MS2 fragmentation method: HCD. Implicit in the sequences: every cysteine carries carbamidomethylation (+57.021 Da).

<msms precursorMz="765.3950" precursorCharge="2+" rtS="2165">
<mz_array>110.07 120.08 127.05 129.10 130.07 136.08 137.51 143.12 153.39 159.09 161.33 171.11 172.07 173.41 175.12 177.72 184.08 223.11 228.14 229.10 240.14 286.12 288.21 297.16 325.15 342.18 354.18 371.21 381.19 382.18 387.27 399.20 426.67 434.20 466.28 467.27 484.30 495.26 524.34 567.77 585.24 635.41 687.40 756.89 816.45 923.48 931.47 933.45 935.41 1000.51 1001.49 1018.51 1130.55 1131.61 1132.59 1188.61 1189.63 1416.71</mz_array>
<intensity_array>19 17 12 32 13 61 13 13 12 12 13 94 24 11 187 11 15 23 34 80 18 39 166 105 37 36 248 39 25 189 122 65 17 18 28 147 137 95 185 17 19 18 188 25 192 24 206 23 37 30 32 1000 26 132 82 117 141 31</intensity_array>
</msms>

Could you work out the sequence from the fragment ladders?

The neutral mass is 1528.775 Da for the 2+ precursor at m/z 765.3950.

The y series goes from the C-terminus, and its starting value is water plus a proton (19.018):
y1 175.12: +156.10 = R
y2 288.21: +113.09 = L/I
y3 387.27: +99.06 = V
y4 524.34: +137.07 = H
y5 687.40: +163.06 = Y
y6 816.45: +129.05 = E
y7 931.47: +115.02 = D
y8 1018.51: +87.04 = S
y10 1188.61: +170.10 = tentatively A + V, or G + L/I, order unknown
y ion 1416.71: +228.10 = tentatively D + L/I, or E + V, or M + P, or N + N, order unknown
Spacing between the final y ion and MH+: 113.07 = L/I

The b-ion series, read from the N-terminus, with a start of 1.007 (one proton):
b2 171.11: +170.10 = tentatively A + V, or G + L/I, order unknown
b3 228.14: +57.03 = G
b4 342.18: +114.04 = N
b5 399.20: +57.02 = G

The complement of y 1416.71 lies 57.03 from b 171.11: G
The complement of y 1018.51 lies 113.08 from b 399.20: L/I

Matched to LGGNGISDEYHVIR, 1528.763 Da calc. The masses do not tell L from I, so that choice is not read from the ladders.

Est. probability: 99%
Identified fragments: 175.12 is y1; 288.21 is y2; 387.27 is y3; 524.34 is y4; 687.40 is y5; 816.45 is y6; 931.47 is y7; 1018.51 is y8; 1188.61 is y10; 1416.71 is y13; 171.11 is b2; 228.14 is b3; 342.18 is b4; 399.20 is b5; 1001.49 is y8-NH3; 325.15 is b4-NH3; 382.18 is b5-NH3; 495.26 is b6-NH3; 143.12 is a2; 371.21 is a5; 756.89 is precursor-NH3++; 172.07 is internal GN; 229.10 is internal GGN; 286.12 is internal GGNG; 110.07 is immonium H; 136.08 is immonium Y